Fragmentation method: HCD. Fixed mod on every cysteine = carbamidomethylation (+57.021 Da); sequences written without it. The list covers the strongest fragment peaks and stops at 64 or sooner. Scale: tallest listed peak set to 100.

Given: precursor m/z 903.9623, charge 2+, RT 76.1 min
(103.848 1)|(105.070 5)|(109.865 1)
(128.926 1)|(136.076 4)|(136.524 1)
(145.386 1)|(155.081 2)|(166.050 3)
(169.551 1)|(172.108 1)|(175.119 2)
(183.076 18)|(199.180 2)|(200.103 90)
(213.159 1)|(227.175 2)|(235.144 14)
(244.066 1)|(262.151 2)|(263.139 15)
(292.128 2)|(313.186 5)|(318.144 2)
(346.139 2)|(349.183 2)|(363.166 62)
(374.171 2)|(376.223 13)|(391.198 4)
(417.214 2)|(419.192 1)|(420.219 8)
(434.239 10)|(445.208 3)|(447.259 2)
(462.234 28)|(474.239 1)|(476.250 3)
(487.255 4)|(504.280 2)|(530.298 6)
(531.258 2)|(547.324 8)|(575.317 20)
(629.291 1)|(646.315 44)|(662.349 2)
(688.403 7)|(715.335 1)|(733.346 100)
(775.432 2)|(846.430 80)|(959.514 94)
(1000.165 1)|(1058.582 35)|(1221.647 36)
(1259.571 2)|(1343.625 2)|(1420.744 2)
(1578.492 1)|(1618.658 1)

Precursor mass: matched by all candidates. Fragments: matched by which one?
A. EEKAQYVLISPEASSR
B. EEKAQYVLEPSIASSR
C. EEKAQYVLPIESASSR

A

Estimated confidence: 0.99
Peak assignments: 136.08 = imm(Y), 172.11 = int(AQ-CO), 175.12 = y1, 199.18 = int(LI-CO), 200.10 = int(AQ), 213.16 = int(VL), 227.18 = int(LI), 235.14 = int(YV-CO), 262.15 = y2, 263.14 = int(YV), 292.13 = int(QY), 349.18 = y3, 363.17 = int(AQY), 376.22 = int(YVL), 391.20 = int(QYV), 420.22 = y4, 462.23 = int(AQYV), 504.28 = int(QYVL), 629.29 = y6-NH3, 646.32 = y6, 715.34 = y7-H2O, 733.35 = y7, 846.43 = y8, 959.51 = y9, 1058.58 = y10, 1221.65 = y11, 1420.74 = y13